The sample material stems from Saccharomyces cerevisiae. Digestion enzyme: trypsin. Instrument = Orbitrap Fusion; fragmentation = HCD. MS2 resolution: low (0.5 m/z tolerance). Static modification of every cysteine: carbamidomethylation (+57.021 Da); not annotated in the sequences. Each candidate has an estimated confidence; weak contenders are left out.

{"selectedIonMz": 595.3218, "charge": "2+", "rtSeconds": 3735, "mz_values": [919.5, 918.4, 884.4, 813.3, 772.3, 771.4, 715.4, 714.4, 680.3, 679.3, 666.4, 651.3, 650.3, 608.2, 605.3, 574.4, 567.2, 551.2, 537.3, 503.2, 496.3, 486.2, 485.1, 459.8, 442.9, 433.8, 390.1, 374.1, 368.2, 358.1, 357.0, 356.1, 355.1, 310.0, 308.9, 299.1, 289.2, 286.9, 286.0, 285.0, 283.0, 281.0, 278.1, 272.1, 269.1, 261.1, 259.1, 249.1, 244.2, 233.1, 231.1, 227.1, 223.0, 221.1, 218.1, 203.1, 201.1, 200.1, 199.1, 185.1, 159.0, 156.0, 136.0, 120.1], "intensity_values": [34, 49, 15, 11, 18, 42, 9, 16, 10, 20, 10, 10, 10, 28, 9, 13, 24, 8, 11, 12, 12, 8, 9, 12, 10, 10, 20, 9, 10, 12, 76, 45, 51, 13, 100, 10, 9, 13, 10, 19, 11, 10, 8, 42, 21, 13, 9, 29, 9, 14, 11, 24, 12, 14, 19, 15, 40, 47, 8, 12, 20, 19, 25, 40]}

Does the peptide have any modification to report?
No, none.

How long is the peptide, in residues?
Length: 11 residues.

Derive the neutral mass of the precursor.
Evaluating 2 × (m/z − 1.00728) gives 1188.629 Da.

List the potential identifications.
1. TGIFGFAQVIH - 0.99

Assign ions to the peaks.
  156.0 y1
  269.1 y2
  368.2 y3
  496.3 y4
  567.2 y5
  714.4 y6
  771.4 y7
  918.4 y8
  459.8 y8^2
  159.0 b2
  272.1 b3
  605.3 b6-H2O
  244.2 a3
  120.1 imm F
  715.4 y6 isotope
  772.3 y7 isotope
  919.5 y8 isotope